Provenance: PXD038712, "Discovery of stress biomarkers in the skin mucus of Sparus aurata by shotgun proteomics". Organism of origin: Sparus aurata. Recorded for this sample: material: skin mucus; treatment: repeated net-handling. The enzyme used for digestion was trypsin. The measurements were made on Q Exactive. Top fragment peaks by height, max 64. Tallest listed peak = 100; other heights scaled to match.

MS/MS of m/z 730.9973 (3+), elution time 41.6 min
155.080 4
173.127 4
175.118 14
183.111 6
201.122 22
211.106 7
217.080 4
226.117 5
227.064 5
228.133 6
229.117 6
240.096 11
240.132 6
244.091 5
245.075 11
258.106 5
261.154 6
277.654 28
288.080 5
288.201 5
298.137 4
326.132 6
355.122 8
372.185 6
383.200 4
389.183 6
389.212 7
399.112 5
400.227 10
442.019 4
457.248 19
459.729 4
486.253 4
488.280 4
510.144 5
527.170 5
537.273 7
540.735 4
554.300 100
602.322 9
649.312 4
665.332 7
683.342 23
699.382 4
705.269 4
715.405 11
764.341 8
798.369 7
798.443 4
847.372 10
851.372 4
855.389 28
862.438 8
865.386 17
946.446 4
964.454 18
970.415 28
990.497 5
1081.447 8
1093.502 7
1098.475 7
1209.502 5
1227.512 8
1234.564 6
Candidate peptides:
1) IKEDYDTVEQDGDEPGPQR (confidence 0.99)
Modifications: none; Error: -0.6 ppm; Share of listed intensity explained: 75%; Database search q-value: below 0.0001; Protein match: RNA-binding protein 8A (RBM8A, A0A671W2Q3); Species: Sparus aurata; Observed mass: 2189.970 Da; Residues whose order the peaks leave open: I1-D4, P17-Q18
Explained peaks: 155.08 is int(PG), 173.13 is int(TV-CO), 175.12 is y1, 183.11 is int(TV-H2O), 201.12 is int(TV), 217.08 is int(DT), 226.12 is int(PQ), 227.06 is int(ED-H2O), 240.10 is int(EQ-H2O), 244.09 is int(QD), 245.08 is int(ED), 258.11 is int(EQ), 277.65 is y5^2, 288.08 is int(DGD), 383.20 is y3-NH3, 400.23 is y3, 457.25 is y4, 486.25 is b4, 537.27 is y5-NH3, 540.74 is y10-H2O^2, 554.30 is y5, 649.31 is b5, 665.33 is y6-H2O, 683.34 is y6, 764.34 is b6, 798.37 is y7, 847.37 is b7-H2O, 855.39 is y8, 865.39 is b7, 946.45 is b8-H2O, 964.45 is b8, 970.42 is y9, 1081.45 is y10-NH3, 1093.50 is b9, 1098.48 is y10, 1209.50 is y11-H2O, 1227.51 is y11
Probable second peptide in the scan: EVDEQM(ox)LNVQNK/2 at m/z 731.85, with 229.12 is b2, 261.15 is y2, 389.21 is y3, 488.28 is y4, 602.32 is y5, 715.41 is y6, 862.44 is y7, 990.50 is y8, 1234.56 is y10